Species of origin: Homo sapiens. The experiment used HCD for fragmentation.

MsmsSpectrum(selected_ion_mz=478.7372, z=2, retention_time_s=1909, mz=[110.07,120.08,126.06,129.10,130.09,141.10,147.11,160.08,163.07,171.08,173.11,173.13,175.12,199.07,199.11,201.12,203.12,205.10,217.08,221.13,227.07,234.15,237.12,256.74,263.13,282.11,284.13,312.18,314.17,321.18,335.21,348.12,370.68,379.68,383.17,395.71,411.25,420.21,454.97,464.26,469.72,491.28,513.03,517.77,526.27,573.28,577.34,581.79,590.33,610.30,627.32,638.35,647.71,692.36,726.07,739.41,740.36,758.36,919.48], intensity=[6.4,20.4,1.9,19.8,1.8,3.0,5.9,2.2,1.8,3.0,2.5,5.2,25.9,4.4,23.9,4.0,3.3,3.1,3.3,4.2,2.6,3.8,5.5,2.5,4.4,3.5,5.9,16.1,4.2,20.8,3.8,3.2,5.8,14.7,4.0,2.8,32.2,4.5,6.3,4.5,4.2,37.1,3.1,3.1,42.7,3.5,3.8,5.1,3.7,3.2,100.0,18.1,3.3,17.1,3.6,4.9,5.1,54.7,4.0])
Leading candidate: [Acetyl]-GVMTDVHR
Assignment confidence: near certain
Modifications: acetylation on the N-terminus
Elemental formula: C39H65N13O13S
Matched intensity: 57%
Cleavages seen: 6 of 7
Protein's organism: Homo sapiens
Observed mass: 955.460 Da
Identified fragments:
ion	m/z
y5	627.32
y6	758.36
y4	526.27
y3	411.25
y1	175.12
b2	199.11
y2	312.18
y6 2+	379.68
immonium H	110.07
y6-H2O 2+	370.68
y6-H2O	740.36
y7-H2O 2+	420.21
internal TD-H2O	199.07
y5 2+	314.17
internal TD	217.08
y5-NH3	610.30
internal MTD	348.12